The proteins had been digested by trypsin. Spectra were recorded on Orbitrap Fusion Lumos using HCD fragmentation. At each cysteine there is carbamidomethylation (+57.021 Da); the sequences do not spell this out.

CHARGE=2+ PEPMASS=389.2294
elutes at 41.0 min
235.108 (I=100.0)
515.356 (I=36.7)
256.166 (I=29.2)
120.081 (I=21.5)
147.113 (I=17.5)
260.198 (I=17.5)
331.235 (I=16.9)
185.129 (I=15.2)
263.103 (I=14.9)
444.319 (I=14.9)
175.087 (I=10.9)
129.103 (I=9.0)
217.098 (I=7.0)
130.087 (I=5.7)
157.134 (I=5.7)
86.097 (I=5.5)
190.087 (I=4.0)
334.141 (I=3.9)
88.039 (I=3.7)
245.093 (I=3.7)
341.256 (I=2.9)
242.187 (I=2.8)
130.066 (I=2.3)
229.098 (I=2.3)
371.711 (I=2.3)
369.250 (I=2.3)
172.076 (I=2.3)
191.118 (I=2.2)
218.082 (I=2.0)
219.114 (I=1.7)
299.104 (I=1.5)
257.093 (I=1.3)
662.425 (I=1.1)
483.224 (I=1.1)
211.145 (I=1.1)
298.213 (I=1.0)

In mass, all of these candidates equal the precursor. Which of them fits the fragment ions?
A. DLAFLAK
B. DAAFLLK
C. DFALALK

The answer is C.

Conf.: firm
Fragment assignments: 235.108 = a2, 515.356 = y5, 256.166 = int. ALA, 120.081 = F immonium, 147.113 = y1, 260.198 = y2, 331.235 = y3, 185.129 = int. AL, 263.103 = b2, 444.319 = y4, 129.103 = y1-H2O, 130.087 = y1-NH3, 157.134 = int. AL-CO, 86.097 = L/I immonium, 334.141 = b3, 88.039 = a1, 245.093 = b2-H2O, 242.187 = y2-H2O, 369.250 = int. ALAL, 191.118 = int. FA-CO, 219.114 = int. FA, 662.425 = y6, 298.213 = int. LAL